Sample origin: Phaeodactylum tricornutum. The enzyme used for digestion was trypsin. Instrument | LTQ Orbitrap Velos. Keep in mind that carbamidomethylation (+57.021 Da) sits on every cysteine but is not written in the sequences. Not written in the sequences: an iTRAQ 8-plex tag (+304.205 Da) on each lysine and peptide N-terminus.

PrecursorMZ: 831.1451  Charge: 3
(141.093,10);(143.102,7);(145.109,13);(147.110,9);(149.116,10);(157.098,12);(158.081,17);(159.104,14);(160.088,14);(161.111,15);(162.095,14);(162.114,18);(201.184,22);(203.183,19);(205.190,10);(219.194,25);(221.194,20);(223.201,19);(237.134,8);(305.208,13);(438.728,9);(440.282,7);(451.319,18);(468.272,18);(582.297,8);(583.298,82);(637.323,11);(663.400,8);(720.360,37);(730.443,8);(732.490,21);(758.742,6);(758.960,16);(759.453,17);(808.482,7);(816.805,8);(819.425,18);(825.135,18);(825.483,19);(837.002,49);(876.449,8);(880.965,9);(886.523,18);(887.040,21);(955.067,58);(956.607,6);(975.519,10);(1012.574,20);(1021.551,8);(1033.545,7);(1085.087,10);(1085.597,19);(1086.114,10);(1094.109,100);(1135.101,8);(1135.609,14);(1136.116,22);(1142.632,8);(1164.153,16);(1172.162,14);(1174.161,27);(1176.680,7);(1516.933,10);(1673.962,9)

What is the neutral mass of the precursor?
2490.413 Da, where the mass equals 3 times (m/z − 1.00728).

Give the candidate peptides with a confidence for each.
YDHVGVGTGTVVNRPAIK
ID confidence: confident
Other contenders: n/a

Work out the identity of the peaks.
b2+ (583.298) | y16++ (955.067) | y14++ (837.002) | b3+ (720.360) | y4+ (732.490) | y17++ (1012.574) | parent-NH3+++ (825.483) | b1+ (468.272) | y1+ (451.319) | parent-H2O+++ (825.135) | y15++ (886.523) | b4+ (819.425) | y12++ (758.960) | int. VG (157.098) | b10-H2O++ (637.323) | b6+ (975.519) | y12+ (1516.933) | b5++ (438.728) | b5+ (876.449) | int. HV (237.134) | y11++ (730.443) | y13++ (808.482) | a1+ (440.282)

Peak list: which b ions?
b1, b2, b3, b4, b5 and b6.

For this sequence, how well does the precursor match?
That is an error of -1.3 ppm, since the calculated m/z is 831.1462.

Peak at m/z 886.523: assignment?
For m/z 886.523, the assignment is y15++: the last 15 residues (VGVGTGTVVNRPAIK), charge 2+.

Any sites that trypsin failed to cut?
No.